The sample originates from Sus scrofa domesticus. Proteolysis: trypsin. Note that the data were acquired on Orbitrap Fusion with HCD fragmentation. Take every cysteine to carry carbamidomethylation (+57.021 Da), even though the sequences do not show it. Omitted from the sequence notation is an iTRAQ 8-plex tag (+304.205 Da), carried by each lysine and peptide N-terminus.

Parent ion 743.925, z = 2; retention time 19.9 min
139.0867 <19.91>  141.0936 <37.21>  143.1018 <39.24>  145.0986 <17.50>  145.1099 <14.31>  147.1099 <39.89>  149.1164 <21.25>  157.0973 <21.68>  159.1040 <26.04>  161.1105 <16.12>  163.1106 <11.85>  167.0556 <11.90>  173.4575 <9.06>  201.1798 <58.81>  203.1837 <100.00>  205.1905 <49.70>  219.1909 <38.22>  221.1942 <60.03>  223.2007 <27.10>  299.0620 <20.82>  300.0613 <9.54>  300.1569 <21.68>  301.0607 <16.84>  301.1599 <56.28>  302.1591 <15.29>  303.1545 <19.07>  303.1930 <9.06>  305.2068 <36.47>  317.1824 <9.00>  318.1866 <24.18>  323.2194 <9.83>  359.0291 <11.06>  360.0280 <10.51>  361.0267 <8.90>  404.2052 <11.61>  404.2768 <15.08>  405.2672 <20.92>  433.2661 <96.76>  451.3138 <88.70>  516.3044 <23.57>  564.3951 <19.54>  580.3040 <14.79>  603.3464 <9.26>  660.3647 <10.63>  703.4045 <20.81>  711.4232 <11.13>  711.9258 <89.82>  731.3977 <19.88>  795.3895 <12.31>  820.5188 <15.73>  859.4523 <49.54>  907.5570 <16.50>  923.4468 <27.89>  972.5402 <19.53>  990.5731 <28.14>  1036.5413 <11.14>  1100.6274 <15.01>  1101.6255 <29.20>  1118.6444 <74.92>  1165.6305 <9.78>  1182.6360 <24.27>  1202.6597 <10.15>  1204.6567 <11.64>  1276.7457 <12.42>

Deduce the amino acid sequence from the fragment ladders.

Precursor at m/z 743.925 and 2+, hence neutral mass 1485.835 Da.

y series (read from the C-terminus; start 19.018, water plus a proton):
y1 451.3138: +432.2960 = K(+304.21)
y2 564.3951: +113.0813 = L/I
y? 820.5188: +256.1237 = possibly Q + Q
y? 907.5570: +87.0382 = S
Step from the final y ion to the whole peptide (MH+): 579.29 = a mass that would fit M(+15.99) + Q, after taking off the terminal +304.21

Beginning at a proton (1.007), read the b ions from the N-terminus:
b1 433.2661: +432.2588 = Q with the terminal +304.21
b2 580.3040: +147.0379 = M(+15.99)
b? 795.3895: +215.0855 = a mass that would fit N + T, or Q + S
b? 923.4468: +128.0573 = Q
b? 1036.5413: +113.0945 = L/I
What is left from the last b ion to MH+ less water: 432.29 = K(+304.21)

Between the cleavages of b 795.3895 and y 820.5188, by the precursor mass: 128.06 = a mass that would fit Q, or A + G

So far the sequence reads QM[+15.9949]S[128.06]QLK, with masses in place of the unread parts. L stands for leucine or isoleucine, which have the same mass.

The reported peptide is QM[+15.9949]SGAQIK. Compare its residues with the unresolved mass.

128.06 = GA (calculated 128.059)
Calculated mass 1485.843 Da; observed 1485.835 Da.

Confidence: 0.99
Matched peaks: 433.27 is b1, 711.93 is p-CH4SO++, 451.31 is y1, 859.45 is b6-CH4SO, 990.57 is y7-CH4SO, 923.45 is b6, 516.30 is b2-CH4SO, 405.27 is a1, 564.40 is y2, 907.56 is y6, 820.52 is y5, 580.30 is b2, 795.39 is b5, 1036.54 is b7